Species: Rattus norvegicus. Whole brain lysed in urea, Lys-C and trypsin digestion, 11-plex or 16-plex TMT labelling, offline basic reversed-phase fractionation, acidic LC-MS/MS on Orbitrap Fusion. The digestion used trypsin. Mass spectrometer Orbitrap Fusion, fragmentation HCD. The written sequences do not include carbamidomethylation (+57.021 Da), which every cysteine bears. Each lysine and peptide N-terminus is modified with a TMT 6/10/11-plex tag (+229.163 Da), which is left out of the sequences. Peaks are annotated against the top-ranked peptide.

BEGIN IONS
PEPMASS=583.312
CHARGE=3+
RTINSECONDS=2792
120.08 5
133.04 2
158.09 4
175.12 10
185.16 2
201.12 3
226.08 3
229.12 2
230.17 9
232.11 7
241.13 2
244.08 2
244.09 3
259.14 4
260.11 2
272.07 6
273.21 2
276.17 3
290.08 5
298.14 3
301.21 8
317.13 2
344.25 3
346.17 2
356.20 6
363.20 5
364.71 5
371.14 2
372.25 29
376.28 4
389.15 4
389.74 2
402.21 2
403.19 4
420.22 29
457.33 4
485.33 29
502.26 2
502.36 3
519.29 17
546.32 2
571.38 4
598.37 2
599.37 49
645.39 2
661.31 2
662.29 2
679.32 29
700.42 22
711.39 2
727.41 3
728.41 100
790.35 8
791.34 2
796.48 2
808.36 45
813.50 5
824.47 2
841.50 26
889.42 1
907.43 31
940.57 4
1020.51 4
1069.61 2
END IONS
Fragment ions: Imm-C(cam) 133.04 | y1-NH3+ 158.09 | y1+ 175.12 | internal VE-CO 201.12 | internal NE-H2O 226.08 | internal VE 229.12 | tag ion 230.17 | internal CV-CO 232.11 | internal NE 244.09 | y2-NH3+ 259.14 | internal CV 260.11 | internal EC-H2O 272.07 | a1+ 273.21 | y2+ 276.17 | internal EC 290.08 | b1+ 301.21 | internal CVG 317.13 | a2+ 344.25 | y3-NH3+ 346.17 | y3+ 363.20 | internal VEC-H2O 371.14 | b2+ 372.25 | internal VEC 389.15 | y4-H2O+ 402.21 | y4-NH3+ 403.19 | y4+ 420.22 | a3+ 457.33 | b3+ 485.33 | y5-NH3+ 502.26 | y5+ 519.29 | a4+ 571.38 | b4+ 599.37 | y6-H2O+ 661.31 | y6-NH3+ 662.29 | y6+ 679.32 | a5+ 700.42 | b5-NH3+ 711.39 | b5+ 728.41 | y7-H2O+ 790.35 | y7+ 808.36 | a6+ 813.50 | b6-NH3+ 824.47 | b6+ 841.50 | y8-H2O+ 889.42 | y8+ 907.43 | b7+ 940.57 | y9+ 1020.51 | b8+ 1069.61
Candidates:
* AALNELVECVGSTR (prob. 0.99)
Modified residues: only the fixed ones; Formula: C70[13C]4H127N20[15N]O25S; Calculated mass: 1746.9137 Da; Share of listed intensity explained: 92%; Cleavages seen: 13 of 13; Precursor neutral mass: 1746.914 Da; Order not shown by the fragments: none